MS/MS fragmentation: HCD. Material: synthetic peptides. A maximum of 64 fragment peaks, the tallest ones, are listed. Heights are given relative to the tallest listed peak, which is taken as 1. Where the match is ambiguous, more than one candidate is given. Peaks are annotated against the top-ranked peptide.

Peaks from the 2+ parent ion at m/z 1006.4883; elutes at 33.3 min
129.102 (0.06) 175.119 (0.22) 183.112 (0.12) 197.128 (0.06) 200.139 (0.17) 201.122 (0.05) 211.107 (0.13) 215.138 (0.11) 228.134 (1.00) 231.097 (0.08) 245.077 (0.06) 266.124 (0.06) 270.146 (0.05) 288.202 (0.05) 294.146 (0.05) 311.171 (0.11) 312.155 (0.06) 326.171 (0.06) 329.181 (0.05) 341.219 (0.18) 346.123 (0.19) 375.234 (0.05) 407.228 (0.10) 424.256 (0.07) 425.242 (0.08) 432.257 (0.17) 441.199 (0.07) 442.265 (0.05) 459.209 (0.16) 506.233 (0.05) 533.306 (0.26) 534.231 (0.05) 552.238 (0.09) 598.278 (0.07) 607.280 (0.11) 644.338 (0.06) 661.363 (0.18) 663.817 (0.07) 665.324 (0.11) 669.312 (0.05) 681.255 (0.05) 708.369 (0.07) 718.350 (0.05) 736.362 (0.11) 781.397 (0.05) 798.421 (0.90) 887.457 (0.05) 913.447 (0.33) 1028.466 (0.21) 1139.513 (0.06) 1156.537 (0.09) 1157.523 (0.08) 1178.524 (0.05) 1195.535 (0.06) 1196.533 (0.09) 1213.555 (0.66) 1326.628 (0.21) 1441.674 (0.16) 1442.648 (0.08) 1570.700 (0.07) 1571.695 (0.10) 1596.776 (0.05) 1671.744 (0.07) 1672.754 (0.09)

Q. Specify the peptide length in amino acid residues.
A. Its length is 18 residues.

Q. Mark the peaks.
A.
  175.119 y1
  288.202 y2
  375.234 y3
  432.257 y4
  533.306 y5
  661.363 y6
  798.421 y7
  913.447 y8
  1028.466 y9
  1156.537 y10
  1213.555 y11
  607.280 y11^2
  1326.628 y12
  663.817 y12^2
  1441.674 y13
  1570.700 y14
  1671.744 y15
  228.134 b2
  341.219 b3
  442.265 b4
  644.338 y6-NH3
  506.233 y9-NH3^2
  1139.513 y10-NH3
  1195.535 y11-H2O
  598.278 y11-H2O^2
  211.107 b2-NH3
  424.256 b4-H2O
  425.242 b4-NH3
  669.312 b6-NH3
  781.397 b7-H2O
  1196.533 b11-H2O
  200.139 a2
  183.112 SL-H2O internal
  197.128 LT-H2O internal
  201.122 SL internal
  215.138 LT internal
  231.097 TE internal
  245.077 ED internal
  266.124 HQ internal
  311.171 NLT-H2O internal
  329.181 NLT internal
  346.123 TED internal
  459.209 LTED internal
  1571.695 y14 iso1
  1672.754 y15 iso1

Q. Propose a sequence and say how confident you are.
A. LNLTEDIGQDDHQTGSLR (near certain)